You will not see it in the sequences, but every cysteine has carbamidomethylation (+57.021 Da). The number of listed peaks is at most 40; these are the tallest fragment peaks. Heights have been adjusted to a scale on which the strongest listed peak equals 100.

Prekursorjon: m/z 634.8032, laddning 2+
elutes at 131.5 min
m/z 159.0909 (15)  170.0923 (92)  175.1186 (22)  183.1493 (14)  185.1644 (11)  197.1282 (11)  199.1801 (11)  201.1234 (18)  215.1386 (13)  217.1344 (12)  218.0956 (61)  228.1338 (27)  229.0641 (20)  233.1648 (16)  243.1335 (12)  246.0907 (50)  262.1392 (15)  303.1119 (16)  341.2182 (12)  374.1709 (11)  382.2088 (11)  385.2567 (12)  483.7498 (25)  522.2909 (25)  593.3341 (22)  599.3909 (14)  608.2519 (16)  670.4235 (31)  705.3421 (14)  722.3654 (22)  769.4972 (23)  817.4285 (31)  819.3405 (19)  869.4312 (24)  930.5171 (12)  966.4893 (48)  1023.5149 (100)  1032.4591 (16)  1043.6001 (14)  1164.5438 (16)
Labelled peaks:
262.1392 y2 +DK
522.2909 y4 +FL
593.3341 y5 +A
722.3654 y6 +E
869.4312 y7 +F
966.4893 y8 +P
483.7498 y8^2+
1023.5149 y9 +G
246.0907 b2 +NM
303.1119 b3 +G
705.3421 y6-NH3
229.0641 b2-NH3
218.0956 a2
374.1709 internal-PFE
Candidate peptides:
1. NMGPFEAFLDK (99%)
Elemental formula: C58H85N13O17S
Protein's organism: Aquifex aeolicus
Neutral mass: 1267.592 Da
Residues whose order the peaks leave open: N1-M2, F8-L9, D10-K11

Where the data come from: The sample was obtained from Aquifex aeolicus. Cells lysed, total soluble and membrane proteins solubilised in 5% SDS, trypsin digested on S-Trap micro columns; nano-LC C18 (EASY-spray) on Q Exactive Plus, top-10 data-dependent acquisition, Proteome Discoverer/Sequest search. The sample: strain: VF5; material: cells; medium: SME mineral medium with thiosulfate under H2/CO2; time: late exponential phase; extract: total protein extract (5% SDS), S-Trap digestion. Proteins were proteolysed with trypsin. The method of fragmentation was HCD.